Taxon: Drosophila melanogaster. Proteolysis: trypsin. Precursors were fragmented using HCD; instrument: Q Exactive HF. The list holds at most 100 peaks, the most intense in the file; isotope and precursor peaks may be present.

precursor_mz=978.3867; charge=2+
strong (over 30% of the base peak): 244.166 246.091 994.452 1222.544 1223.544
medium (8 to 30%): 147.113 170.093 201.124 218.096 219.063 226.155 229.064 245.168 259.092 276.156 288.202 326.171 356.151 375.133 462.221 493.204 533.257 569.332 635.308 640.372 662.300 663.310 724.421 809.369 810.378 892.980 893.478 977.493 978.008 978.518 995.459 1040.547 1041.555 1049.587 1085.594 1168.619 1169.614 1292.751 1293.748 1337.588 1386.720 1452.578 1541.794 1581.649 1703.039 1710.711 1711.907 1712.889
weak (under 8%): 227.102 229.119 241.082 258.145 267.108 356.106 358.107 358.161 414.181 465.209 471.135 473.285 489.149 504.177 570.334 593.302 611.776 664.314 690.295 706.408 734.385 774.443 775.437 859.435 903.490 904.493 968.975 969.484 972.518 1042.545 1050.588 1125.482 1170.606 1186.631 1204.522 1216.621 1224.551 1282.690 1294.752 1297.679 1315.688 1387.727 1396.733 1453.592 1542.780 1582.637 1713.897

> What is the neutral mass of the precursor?
First m/z − 1.00728, then × 2: 1954.759 Da.

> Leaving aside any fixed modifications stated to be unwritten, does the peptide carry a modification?
Nope.

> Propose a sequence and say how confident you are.
1. NMEEDDPMGQFEAGEEK - 99%

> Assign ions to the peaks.
147.113 is y1 | 276.156 is y2 | 462.221 is y4 | 533.257 is y5 | 662.300 is y6 | 809.369 is y7 | 994.452 is y9 | 1125.482 is y10 | 1222.544 is y11 | 611.776 is y11^2 | 1581.649 is y14 | 246.091 is b2 | 375.133 is b3 | 504.177 is b4 | 258.145 is y2-H2O | 229.064 is b2-NH3 | 358.107 is b3-NH3 | 218.096 is a2 | 414.181 is PMGQ internal | 489.149 is EEDD internal | 690.295 is PMGQFE internal | 810.378 is y7 iso1 | 995.459 is y9 iso1 | 1223.544 is y11 iso1 | 1224.551 is y11 iso2
Apparently also in the isolation window: DLEEANIQHESTLANLR/2 at m/z 976.99, with 229.119 is b2 | 288.202 is y2 | 358.161 is b3 | 473.285 is y4 | 774.443 is y7 | 903.490 is y8 | 1040.547 is y9